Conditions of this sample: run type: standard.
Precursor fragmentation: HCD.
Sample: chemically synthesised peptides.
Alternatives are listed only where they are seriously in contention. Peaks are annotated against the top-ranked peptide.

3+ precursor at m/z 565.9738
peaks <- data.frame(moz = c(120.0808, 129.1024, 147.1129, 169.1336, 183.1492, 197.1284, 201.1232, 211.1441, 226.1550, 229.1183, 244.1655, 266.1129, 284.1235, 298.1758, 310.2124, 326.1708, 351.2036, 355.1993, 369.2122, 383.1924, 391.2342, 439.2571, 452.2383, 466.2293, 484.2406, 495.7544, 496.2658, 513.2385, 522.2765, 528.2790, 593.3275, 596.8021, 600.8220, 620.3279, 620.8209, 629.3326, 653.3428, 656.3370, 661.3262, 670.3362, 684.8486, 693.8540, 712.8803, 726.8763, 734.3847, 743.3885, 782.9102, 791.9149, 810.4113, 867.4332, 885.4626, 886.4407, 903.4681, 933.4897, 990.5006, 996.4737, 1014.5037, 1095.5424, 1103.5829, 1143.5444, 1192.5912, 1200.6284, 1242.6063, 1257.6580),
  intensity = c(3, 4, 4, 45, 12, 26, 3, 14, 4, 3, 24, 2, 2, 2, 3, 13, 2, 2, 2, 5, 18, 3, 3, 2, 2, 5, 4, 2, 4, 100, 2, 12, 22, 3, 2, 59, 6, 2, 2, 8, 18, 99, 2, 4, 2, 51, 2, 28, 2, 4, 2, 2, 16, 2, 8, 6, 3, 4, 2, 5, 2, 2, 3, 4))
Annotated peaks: 528.2790 = y15+++; 693.8540 = y13++; 629.3326 = y12++; 743.3885 = y14++; 169.1336 = internal PV-CO; 791.9149 = y15++; 197.1284 = internal PV; 244.1655 = y2; 600.8220 = y11++; 391.2342 = y3; 684.8486 = y13-H2O++; 903.4681 = y8; 211.1441 = b2; 326.1708 = internal PVE; 183.1492 = a2; 990.5006 = y9; 653.3428 = b13++; 495.7544 = y9++; 383.1924 = internal PVEG; 226.1550 = y2-H2O; 129.1024 = y1-H2O; 147.1129 = y1; 726.8763 = b14++; 1257.6580 = y12; 452.2383 = y8++; 201.1232 = internal LS; 310.2124 = b3; 439.2571 = b4; 229.1183 = internal VE; 620.3279 = y12-H2O++; 120.0808 = imm. F; 620.8209 = y12-NH3++; 298.1758 = internal PLS; 886.4407 = y8-NH3; 593.3275 = b6; 355.1993 = internal GPLS; 1103.5829 = y10; 513.2385 = internal PSRGD; 734.3847 = y14-H2O++; 266.1129 = internal EGP-H2O; 284.1235 = internal EGP; 1200.6284 = y11; 782.9102 = y15-H2O++; 885.4626 = y8-H2O
Call: IPVEGPLSPSRGDFPK
Posterior probability: 99%
Theoretical neutral mass: 1694.8992 Da
Precursor mass error: +0.2 ppm
Matched intensity: 90%
Bonds covered: 11 of 15